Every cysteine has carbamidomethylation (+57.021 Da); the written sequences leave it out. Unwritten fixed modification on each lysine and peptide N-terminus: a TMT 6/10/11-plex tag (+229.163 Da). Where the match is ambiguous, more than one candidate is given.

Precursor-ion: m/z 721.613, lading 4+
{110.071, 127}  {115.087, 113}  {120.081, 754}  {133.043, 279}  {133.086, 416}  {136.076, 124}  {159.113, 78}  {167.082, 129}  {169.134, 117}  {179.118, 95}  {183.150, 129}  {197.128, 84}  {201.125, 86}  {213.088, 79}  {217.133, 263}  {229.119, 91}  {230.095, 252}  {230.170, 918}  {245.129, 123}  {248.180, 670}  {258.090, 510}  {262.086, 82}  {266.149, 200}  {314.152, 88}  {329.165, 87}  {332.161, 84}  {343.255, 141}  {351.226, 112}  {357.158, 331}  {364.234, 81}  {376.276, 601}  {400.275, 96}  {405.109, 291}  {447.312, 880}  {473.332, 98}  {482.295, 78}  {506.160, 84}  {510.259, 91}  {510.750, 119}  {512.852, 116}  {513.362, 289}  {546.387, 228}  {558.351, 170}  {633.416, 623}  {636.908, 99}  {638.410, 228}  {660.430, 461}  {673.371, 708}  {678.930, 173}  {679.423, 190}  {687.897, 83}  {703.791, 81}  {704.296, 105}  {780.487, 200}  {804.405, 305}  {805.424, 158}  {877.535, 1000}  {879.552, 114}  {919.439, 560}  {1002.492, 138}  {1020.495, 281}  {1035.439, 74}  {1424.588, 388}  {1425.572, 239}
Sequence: LSQDMDTCEDILPCVPFSVAK 0.99
Elemental formula: C119[13C]8H205N27[15N]2O40S3 | Intensity explained: 67% | Cleavages seen: 13 of 20 | Protein: Growth arrest-specific protein 6 (GAS6, Q14393) | Order not shown by the fragments: S2-Q3, C8-D10, I11-V15
Explained peaks:
| m/z | ion |
|---|---|
| 120.08 | immonium F |
| 133.04 | immonium C(cam) |
| 169.13 | int VP-CO |
| 197.13 | int VP |
| 201.13 | int DI-CO |
| 217.13 | int PF-CO |
| 229.12 | int DI |
| 230.10 | int PC-CO |
| 230.17 | tag ion |
| 245.13 | int PF |
| 258.09 | int PC |
| 262.09 | int TC |
| 314.15 | int PFS-H2O |
| 332.16 | int PFS |
| 343.26 | b1 |
| 357.16 | int PCV |
| 376.28 | y1 |
| 405.11 | int CED |
| 447.31 | y2 |
| 506.16 | int DTCE |
| 546.39 | y3 |
| 558.35 | b3 |
| 633.42 | y4 |
| 673.37 | b4 |
| 780.49 | y5 |
| 804.41 | b5 |
| 877.54 | y6 |
| 919.44 | b6 |
| 1002.49 | b7-H2O |
| 1020.50 | b7 |
| 1424.59 | b10 |

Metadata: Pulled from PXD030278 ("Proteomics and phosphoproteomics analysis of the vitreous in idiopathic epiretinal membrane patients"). The sample was obtained from Homo sapiens. The sample: material: vitreous humor. Digestion protease: trypsin. Acquired on Orbitrap Exploris 480 with HCD.